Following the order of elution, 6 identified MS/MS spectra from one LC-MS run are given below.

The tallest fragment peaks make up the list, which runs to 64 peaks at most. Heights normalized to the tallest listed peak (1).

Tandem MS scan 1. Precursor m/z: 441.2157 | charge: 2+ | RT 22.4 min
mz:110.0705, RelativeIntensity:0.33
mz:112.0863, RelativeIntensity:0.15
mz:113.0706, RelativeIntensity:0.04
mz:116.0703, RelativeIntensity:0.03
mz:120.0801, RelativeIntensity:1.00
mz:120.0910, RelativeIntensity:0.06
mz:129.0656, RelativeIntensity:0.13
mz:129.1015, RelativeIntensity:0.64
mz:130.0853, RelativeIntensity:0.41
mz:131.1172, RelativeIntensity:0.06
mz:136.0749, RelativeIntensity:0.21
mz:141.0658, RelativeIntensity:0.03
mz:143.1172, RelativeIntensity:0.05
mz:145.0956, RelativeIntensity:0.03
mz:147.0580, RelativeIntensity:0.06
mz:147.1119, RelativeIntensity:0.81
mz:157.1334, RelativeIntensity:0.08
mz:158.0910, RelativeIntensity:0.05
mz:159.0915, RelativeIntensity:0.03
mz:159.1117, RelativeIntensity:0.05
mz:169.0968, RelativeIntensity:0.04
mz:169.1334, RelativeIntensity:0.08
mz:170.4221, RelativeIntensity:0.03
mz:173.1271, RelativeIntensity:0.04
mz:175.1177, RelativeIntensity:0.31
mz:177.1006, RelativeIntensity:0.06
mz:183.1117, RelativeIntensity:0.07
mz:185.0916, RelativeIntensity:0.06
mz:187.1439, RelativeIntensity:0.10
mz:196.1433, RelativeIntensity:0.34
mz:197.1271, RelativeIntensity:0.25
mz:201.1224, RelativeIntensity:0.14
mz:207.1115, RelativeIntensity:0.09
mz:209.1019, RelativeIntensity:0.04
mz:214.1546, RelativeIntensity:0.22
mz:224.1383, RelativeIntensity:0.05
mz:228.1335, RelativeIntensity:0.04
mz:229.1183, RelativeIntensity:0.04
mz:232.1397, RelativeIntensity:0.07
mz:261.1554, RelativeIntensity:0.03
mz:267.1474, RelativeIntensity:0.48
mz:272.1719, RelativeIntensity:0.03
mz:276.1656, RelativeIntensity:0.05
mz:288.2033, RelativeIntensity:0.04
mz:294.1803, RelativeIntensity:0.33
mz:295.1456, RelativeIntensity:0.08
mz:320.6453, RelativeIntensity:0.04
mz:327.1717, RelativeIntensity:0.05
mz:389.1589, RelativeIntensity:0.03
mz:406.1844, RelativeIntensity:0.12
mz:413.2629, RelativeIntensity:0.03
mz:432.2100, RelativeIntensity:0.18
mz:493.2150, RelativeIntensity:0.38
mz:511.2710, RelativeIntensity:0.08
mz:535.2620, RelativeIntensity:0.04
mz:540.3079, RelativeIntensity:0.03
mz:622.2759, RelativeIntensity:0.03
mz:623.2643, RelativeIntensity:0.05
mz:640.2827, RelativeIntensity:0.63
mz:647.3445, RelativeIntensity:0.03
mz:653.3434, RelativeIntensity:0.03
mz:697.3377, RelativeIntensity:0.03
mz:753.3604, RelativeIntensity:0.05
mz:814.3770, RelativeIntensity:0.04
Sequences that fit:
* QIFSC[+71.0371]GR (0.90)
Source protein: SWI/SNF-related matrix-associated actin-dependent regulator of chromatin subfamily D member 2 (SMARCD2, Q92925)
Identified fragments:
- immonium R-NH3, 112.0863
- immonium F, 120.0801
- y1-NH3, 158.0910
- y1, 175.1177
- a2, 214.1546
- b2-H2O, 224.1383
- y2, 232.1397
- y5^2+, 320.6453
- y3-NH3, 389.1589
- y3, 406.1844
- precursor-H2O^2+, 432.2100
- y4, 493.2150
- y5-H2O, 622.2759
- y5, 640.2827
- y6, 753.3604

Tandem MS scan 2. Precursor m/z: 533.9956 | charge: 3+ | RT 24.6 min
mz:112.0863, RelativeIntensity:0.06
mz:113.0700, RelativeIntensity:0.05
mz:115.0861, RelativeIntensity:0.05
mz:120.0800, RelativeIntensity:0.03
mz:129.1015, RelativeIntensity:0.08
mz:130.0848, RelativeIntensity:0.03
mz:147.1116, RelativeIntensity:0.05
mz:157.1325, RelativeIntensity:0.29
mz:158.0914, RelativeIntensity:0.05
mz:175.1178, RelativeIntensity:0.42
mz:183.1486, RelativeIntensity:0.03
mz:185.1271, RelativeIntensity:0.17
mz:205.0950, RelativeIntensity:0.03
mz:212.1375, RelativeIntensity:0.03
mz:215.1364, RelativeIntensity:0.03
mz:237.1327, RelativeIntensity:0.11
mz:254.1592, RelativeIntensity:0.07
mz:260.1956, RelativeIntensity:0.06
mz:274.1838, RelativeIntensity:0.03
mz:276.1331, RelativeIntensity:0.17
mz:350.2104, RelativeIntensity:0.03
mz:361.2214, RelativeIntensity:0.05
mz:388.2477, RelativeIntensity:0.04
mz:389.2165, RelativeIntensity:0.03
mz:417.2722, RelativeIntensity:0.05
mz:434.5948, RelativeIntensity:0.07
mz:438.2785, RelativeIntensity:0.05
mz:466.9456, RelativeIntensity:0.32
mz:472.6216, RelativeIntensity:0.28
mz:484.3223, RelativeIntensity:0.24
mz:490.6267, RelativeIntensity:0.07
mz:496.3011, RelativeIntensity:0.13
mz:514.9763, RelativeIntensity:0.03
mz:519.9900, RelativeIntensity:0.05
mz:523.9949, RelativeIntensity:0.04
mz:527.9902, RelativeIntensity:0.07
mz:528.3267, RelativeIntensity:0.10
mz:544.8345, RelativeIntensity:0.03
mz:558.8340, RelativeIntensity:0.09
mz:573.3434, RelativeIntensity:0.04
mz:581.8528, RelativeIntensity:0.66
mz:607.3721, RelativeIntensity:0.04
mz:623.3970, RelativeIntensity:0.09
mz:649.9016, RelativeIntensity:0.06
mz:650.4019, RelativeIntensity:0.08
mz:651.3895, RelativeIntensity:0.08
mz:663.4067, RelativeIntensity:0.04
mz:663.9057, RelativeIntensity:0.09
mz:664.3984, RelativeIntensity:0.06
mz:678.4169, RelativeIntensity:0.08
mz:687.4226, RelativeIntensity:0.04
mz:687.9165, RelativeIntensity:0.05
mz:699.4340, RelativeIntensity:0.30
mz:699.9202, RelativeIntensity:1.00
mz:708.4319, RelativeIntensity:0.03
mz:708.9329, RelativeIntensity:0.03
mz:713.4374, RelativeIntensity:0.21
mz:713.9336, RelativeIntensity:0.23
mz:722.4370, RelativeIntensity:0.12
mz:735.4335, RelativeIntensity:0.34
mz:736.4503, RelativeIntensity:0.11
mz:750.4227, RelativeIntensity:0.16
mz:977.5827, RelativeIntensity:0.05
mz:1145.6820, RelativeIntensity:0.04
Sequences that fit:
* IAPRPASGPIRPIVR (0.99)
Formula: C72H126N24O17
Monoisotopic mass: 1598.9733 Da
Source protein: Large ribosomal subunit protein eL13 (RPL13, P26373)
Identified fragments:
- immonium R-NH3, 112.0863
- a2, 157.1325
- y1-NH3, 158.0914
- y1, 175.1178
- b2, 185.1271
- int PR, 254.1592
- y2, 274.1838
- y7-NH3^2+, 417.2722
- b4, 438.2785
- y13^3+, 472.6216
- y4, 484.3223
- y14^3+, 496.3011
- precursor-H2O^3+, 527.9902
- precursor-NH3^3+, 528.3267
- b11^2+, 558.8340
- y11-NH3^2+, 573.3434
- y11^2+, 581.8528
- y5-NH3, 623.3970
- y12-NH3^2+, 651.3895
- b13^2+, 663.9057
- y13-H2O^2+, 699.4340
- y13-NH3^2+, 699.9202
- y13^2+, 708.4319
- y13^2+ 13C, 708.9329
- b14^2+, 713.4374
- b14^2+ 13C, 713.9336
- y14-NH3^2+, 735.4335
- b8, 750.4227
- y9-NH3, 977.5827
- y11-NH3, 1145.6820

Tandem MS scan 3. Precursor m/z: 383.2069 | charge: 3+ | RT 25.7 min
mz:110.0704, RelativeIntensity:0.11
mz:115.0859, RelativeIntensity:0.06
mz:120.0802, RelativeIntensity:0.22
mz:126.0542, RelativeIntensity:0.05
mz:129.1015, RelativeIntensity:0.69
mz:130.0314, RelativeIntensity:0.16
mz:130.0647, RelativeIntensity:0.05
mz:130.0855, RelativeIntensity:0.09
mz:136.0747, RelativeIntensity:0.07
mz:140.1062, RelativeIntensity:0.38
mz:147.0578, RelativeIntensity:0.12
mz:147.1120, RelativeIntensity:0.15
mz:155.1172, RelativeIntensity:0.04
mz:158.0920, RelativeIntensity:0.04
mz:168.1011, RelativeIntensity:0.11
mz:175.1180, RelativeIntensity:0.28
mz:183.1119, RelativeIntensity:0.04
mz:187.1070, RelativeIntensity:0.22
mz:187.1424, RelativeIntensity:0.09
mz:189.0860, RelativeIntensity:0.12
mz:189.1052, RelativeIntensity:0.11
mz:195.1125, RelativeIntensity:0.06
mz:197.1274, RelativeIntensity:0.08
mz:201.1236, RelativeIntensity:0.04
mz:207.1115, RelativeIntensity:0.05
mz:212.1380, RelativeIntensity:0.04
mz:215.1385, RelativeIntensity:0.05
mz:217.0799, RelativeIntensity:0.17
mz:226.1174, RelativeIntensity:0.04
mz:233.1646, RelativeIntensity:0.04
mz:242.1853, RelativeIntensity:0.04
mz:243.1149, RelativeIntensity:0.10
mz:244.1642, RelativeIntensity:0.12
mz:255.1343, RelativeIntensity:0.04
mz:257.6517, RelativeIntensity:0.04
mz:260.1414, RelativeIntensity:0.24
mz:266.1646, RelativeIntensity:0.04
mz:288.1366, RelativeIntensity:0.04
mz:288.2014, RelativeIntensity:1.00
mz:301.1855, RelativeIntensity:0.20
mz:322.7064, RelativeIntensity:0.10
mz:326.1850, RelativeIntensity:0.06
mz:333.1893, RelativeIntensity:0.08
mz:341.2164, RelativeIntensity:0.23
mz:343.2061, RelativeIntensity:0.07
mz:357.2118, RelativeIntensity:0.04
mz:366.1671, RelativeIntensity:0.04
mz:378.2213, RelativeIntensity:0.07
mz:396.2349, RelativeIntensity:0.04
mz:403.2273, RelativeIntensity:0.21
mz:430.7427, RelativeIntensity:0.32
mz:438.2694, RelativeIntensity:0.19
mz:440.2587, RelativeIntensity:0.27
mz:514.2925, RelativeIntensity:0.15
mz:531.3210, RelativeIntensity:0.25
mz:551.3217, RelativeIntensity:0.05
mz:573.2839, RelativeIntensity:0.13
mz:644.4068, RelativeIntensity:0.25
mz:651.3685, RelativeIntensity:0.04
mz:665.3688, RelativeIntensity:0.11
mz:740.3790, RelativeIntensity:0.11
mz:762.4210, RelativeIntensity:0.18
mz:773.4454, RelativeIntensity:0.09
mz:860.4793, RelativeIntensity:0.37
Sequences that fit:
* C[+71.0371]ISELKDIR (0.90)
Source protein: Plectin (PLEC, Q15149)
Identified fragments:
- a1, 147.0578
- y1-NH3, 158.0920
- y1, 175.1180
- y4-NH3^2+, 257.6517
- a2, 260.1414
- y4^2+, 266.1646
- b2, 288.1366
- y2, 288.2014
- y5^2+, 322.7064
- int LKD, 357.2118
- y6-H2O^2+, 378.2213
- y3, 403.2273
- y7^2+, 430.7427
- y4-NH3, 514.2925
- y4, 531.3210
- y5, 644.4068
- y6, 773.4454
- y7, 860.4793

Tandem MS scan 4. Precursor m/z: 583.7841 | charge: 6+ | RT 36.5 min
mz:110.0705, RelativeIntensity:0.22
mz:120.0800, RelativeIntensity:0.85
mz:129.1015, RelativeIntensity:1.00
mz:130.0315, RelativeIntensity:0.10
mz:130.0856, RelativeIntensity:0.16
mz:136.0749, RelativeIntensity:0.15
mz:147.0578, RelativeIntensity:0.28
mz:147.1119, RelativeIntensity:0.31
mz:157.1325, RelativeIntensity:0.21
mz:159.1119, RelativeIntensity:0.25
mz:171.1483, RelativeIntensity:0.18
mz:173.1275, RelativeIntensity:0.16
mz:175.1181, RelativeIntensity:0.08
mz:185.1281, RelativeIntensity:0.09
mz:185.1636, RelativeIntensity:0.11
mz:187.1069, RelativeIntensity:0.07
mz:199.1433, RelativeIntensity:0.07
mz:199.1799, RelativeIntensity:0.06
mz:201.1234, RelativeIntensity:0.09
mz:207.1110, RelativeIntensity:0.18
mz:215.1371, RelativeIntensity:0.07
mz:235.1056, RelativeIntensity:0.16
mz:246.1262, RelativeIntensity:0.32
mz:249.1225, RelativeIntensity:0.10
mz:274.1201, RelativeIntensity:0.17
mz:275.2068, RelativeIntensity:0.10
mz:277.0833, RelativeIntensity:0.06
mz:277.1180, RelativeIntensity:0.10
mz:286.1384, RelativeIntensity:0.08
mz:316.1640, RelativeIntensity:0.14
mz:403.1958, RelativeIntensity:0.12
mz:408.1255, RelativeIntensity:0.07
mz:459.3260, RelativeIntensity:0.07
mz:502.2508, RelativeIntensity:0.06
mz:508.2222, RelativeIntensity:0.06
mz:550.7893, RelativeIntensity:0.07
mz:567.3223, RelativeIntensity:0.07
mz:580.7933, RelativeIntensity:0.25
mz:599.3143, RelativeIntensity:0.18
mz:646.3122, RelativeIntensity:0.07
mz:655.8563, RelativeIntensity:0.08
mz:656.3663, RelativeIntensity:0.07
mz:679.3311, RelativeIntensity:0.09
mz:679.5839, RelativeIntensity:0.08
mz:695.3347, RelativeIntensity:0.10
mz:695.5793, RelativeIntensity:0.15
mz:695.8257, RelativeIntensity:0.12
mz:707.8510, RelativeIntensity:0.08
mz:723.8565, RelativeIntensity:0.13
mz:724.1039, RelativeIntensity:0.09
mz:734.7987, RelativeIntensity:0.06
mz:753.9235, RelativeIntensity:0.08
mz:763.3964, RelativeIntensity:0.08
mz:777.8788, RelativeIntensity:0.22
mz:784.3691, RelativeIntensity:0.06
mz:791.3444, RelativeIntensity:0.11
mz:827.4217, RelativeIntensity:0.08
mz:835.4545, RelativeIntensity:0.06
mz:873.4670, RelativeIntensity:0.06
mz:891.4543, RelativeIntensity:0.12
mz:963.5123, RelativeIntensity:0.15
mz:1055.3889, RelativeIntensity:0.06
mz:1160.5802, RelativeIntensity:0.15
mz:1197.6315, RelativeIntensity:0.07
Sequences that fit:
* FSVC[+71.0371]VLGDQQHC[+71.0371]DEAKAVDIPHM[+15.9949]DIEALKK (0.90)
Source protein: Large ribosomal subunit protein uL1 (RPL10A, P62906)
Identified fragments:
- immonium H, 110.0705
- immonium F, 120.0800
- y1-H2O, 129.1015
- y1-NH3, 130.0856
- y1, 147.1119
- a2, 207.1110
- b2, 235.1056
- y2, 275.2068
- int LGD, 286.1384
- b3-H2O, 316.1640
- y4, 459.3260
- b4, 508.2222
- y9^2+, 550.7893
- y10^2+, 599.3143
- y11^2+, 655.8563
- y8, 963.5123
- y10, 1197.6315

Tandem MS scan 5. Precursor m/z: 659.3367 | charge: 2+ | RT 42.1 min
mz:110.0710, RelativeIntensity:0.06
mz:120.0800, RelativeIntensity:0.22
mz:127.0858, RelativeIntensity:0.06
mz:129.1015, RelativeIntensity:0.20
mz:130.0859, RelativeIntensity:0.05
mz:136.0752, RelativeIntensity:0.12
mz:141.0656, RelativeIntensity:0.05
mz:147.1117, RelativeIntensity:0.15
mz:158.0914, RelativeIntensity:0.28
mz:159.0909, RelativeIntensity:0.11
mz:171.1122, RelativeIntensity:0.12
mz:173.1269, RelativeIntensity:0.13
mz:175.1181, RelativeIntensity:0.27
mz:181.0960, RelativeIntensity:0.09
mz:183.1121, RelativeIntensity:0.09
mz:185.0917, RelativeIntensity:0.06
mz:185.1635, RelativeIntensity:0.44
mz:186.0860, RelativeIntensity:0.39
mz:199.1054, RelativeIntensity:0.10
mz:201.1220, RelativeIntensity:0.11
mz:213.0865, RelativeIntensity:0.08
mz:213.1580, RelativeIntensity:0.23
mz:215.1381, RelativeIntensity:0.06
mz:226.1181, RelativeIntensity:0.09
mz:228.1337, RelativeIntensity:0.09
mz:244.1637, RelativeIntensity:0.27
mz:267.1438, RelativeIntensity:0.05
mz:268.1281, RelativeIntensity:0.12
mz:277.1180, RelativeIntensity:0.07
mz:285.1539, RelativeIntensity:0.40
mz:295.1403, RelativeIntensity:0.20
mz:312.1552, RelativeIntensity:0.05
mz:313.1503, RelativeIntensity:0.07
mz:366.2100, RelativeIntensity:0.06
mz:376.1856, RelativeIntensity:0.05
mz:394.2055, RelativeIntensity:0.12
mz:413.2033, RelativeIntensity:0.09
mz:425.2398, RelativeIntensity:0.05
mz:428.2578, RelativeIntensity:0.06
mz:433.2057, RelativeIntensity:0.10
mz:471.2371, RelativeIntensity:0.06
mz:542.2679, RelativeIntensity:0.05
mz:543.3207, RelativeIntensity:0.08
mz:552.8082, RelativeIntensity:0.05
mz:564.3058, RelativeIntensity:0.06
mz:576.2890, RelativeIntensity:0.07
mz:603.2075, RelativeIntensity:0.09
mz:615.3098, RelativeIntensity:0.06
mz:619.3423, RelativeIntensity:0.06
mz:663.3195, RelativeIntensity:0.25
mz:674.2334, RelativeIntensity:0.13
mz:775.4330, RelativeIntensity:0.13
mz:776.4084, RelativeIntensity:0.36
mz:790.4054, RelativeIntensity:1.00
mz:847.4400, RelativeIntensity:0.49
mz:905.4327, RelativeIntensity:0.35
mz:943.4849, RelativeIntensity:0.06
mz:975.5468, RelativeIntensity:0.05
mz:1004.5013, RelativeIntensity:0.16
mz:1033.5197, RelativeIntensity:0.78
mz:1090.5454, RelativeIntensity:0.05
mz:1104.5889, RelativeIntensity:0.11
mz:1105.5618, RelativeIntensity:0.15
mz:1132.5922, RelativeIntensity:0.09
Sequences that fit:
* NAVWALSNLC[+71.0371]R (0.90)
Identified fragments:
- a2, 158.0914
- immonium W, 159.0909
- y1, 175.1181
- b2, 186.0860
- b3-H2O, 267.1438
- b3-NH3, 268.1281
- b3, 285.1539
- b4, 471.2371
- b5, 542.2679
- y4, 576.2890
- y5, 663.3195
- y6, 776.4084
- y7, 847.4400
- y8, 1033.5197
- y9, 1132.5922
Probable co-eluting peptide: GGPTVDPEELFR (2+, m/z 658.82): b4 313.1503, y6 790.4054, y7 905.4327, y8 1004.5013

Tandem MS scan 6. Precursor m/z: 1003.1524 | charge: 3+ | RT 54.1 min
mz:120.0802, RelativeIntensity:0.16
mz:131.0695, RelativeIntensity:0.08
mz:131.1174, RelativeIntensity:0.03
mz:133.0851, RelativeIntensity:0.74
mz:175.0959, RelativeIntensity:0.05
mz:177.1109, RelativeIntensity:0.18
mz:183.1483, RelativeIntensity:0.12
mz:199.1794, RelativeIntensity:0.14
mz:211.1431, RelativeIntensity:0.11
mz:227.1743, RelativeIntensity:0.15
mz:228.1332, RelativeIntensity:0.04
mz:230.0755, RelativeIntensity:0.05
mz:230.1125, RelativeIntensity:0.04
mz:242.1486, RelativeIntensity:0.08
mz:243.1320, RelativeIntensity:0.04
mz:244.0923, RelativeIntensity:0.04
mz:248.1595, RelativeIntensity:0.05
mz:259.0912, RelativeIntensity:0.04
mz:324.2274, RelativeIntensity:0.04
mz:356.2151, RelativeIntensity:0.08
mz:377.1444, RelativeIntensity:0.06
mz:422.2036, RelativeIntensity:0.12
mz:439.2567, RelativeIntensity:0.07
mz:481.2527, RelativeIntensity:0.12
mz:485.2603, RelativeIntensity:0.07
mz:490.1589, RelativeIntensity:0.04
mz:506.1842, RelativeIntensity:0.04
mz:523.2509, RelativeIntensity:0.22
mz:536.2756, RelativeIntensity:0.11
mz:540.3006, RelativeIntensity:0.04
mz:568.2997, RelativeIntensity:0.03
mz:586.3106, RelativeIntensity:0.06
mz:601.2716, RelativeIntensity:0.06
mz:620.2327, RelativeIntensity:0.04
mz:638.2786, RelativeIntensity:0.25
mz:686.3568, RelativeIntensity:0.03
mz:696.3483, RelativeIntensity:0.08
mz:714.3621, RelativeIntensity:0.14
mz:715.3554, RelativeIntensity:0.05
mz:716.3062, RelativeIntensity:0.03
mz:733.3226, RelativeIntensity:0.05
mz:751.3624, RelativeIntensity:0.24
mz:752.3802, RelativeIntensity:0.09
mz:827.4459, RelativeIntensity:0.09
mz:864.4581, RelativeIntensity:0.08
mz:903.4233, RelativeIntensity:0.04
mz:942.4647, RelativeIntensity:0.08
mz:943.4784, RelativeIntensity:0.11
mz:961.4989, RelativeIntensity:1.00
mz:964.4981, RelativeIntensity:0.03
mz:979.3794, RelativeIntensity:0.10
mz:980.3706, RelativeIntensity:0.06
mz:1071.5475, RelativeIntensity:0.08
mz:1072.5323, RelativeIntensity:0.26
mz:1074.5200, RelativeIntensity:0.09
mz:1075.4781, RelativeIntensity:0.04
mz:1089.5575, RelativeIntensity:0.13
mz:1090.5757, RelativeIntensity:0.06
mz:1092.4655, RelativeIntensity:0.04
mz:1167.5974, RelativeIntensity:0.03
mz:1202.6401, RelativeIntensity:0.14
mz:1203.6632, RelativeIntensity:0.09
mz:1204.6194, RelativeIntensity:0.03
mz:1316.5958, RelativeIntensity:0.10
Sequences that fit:
* LLEETQLDMNEFDNLLQPIIDTC[+71.0371]TK (0.90)
Source protein: Calcium homeostasis endoplasmic reticulum protein (CHERP, Q8IWX8)
Identified fragments:
- immonium F, 120.0802
- int PI-CO, 183.1483
- a2, 199.1794
- int PI, 211.1431
- b2, 227.1743
- int NL, 228.1332
- int DN, 230.0755
- int TQ, 230.1125
- int QL, 242.1486
- int LE, 243.1320
- int NE, 244.0923
- y2, 248.1595
- int EE, 259.0912
- int PII, 324.2274
- b3, 356.2151
- int FDN, 377.1444
- y3, 422.2036
- int PIID, 439.2567
- y8^2+, 481.2527
- b4, 485.2603
- int DMNE, 490.1589
- int NEFD, 506.1842
- y4, 523.2509
- y9-H2O^2+, 536.2756
- int PIIDT, 540.3006
- b5-H2O, 568.2997
- b5, 586.3106
- y5, 638.2786
- b6-H2O, 696.3483
- b6, 714.3621
- y6, 751.3624
- b7, 827.4459
- b8, 942.4647
- y8-H2O, 943.4784
- y8, 961.4989
- y9-H2O, 1071.5475
- y9-NH3, 1072.5323
- y9, 1089.5575
- y10, 1202.6401
- b11, 1316.5958

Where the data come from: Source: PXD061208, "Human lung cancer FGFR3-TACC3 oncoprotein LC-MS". Source organism: Homo sapiens. The study looks for interaction partners that may mediate oncogenesis driven by the FGFR3-TACC3 fusion in lung cancer. FLAG immunoprecipitates from A549 cells expressing FGFR3 or one of two FGFR3-TACC3 fusion variants (FTS, FTL) were analysed by label-free quantitative proteomics. Recorded for this sample: strain: A549; material: cell lysate immunoprecipitate; extract: anti-FLAG immunoprecipitation. Enzymatic digestion was performed using trypsin. MS/MS on Orbitrap Exploris 480, fragmentation by HCD.